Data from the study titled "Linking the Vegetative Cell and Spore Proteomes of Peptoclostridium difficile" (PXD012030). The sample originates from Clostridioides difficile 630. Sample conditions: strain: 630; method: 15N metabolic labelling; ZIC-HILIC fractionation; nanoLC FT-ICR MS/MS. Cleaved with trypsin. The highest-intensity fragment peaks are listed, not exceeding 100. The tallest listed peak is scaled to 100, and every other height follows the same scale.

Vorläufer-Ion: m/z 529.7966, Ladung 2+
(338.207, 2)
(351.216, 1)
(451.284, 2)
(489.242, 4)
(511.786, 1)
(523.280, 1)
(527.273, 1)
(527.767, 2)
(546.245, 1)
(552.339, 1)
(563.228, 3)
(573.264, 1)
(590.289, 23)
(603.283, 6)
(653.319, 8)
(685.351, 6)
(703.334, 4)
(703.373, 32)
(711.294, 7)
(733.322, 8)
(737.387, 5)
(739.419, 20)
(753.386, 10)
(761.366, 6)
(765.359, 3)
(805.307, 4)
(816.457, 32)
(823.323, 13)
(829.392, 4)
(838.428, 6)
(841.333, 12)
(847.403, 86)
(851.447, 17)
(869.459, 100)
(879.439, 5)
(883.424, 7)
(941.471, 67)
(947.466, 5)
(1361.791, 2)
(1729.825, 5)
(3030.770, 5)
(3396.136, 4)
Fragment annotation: y4 (489.242) | y5 +T (590.289) | y6 +L (703.373) | y7 +I (816.457) | y5-NH3 (573.264) | y6-H2O (685.351) | b3-H2O (338.207) | b4-H2O (451.284) | b5-H2O (552.339)
Candidate peptides:
  EIILTNAER, probability 99%
Modifications: none
Chemical formula: C45H79N13O16
Share of listed intensity explained: 19%
Bond coverage: 4 of 8
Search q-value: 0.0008
Protein: Ribonuclease Y (rny, Q18BJ3)
Measured neutral mass: 1057.579 Da
Residues the ladder does not order: E1-I2, N6-R9